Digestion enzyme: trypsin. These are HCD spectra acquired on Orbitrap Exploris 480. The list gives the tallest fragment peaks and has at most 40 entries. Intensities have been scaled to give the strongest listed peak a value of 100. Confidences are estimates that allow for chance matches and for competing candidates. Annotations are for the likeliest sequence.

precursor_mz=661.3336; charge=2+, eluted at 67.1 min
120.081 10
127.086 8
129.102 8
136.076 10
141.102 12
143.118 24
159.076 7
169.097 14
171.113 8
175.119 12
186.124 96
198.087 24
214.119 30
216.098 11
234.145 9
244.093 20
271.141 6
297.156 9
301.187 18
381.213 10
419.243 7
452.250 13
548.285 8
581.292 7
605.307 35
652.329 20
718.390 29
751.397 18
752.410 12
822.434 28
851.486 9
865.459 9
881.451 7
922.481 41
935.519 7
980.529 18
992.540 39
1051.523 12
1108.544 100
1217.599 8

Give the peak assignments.
175.119 = y1 +R | 419.243 = y3 +ML | 548.285 = y4 +E | 605.307 = y5 +G | 718.390 = y6 +I | 865.459 = y7 +F | 922.481 = y8 +G | 1051.523 = y9 +E | 1108.544 = y10 +G | 214.119 = b2 +NV | 271.141 = b3 +G | 186.124 = a2 | 652.329 = p-H2O++ | 143.118 = internal IG-CO | 171.113 = internal IG | 244.093 = internal GEG | 120.081 = immonium F

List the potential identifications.
NVGEGFIGEMLR
Confidence: near certain
Could also be: none

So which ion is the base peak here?
The signal at m/z 1108.544 is annotated y10: the last 10 residues (GEGFIGEMLR), charge 1+.

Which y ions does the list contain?
y1, y3, y4, y5, y6, y7, y8, y9 and y10.

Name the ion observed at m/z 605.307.
The peak at m/z 605.307 belongs to y5, i.e. the last 5 residues (GEMLR), charge 1+.